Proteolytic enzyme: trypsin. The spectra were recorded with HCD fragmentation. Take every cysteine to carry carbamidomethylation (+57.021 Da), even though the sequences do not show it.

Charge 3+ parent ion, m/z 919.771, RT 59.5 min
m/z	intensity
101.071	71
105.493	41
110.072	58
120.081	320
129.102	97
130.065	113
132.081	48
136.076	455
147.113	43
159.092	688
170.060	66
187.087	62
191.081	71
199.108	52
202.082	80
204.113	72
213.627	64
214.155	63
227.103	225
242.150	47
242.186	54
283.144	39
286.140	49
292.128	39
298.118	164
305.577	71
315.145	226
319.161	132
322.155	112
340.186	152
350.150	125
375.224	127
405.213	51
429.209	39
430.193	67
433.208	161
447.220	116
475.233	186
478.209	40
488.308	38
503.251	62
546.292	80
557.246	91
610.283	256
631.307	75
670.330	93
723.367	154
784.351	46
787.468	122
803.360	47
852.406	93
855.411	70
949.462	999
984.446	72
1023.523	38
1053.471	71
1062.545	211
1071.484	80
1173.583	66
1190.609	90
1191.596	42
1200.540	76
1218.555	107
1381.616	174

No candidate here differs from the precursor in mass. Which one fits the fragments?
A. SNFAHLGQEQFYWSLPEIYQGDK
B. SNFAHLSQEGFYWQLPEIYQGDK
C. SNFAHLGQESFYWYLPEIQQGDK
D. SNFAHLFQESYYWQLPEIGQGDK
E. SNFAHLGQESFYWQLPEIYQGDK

The answer is SNFAHLGQESFYWQLPEIYQGDK, option E. b and y ions matched to peaks: 14 for A, 17 for B, 13 for C, 6 for D and 19 for E.

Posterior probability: 99%
Peaks accounted for: y1 (147.113); y3 (319.161); y4 (447.220); y5 (610.283); y6 (723.367); y7 (852.406); y8 (949.462); y8^2 (475.233); y9 (1062.545); y10 (1190.609); b2 (202.082); b5 (557.246); b6 (670.330); b8 (855.411); b9 (984.446); b10 (1071.484); b11 (1218.555); b12 (1381.616); b13^2 (784.351); y1-H2O (129.102); y4-H2O (429.209); y4-NH3 (430.193); y10-NH3 (1173.583); b10-H2O (1053.471); b11-H2O (1200.540); PE-CO internal (199.108); QL-CO internal (214.155); PE internal (227.103); QL internal (242.150); YQ internal (292.128); WQ internal (315.145); YW-CO internal (322.155); LPE internal (340.186); YW internal (350.150); IYQ internal (405.213); YWQ internal (478.209); PEIY internal (503.251); PEIYQ internal (631.307); immonium Q (101.071); immonium H (110.072); immonium F (120.081); immonium Y (136.076); immonium W (159.092); y10 iso1 (1191.596)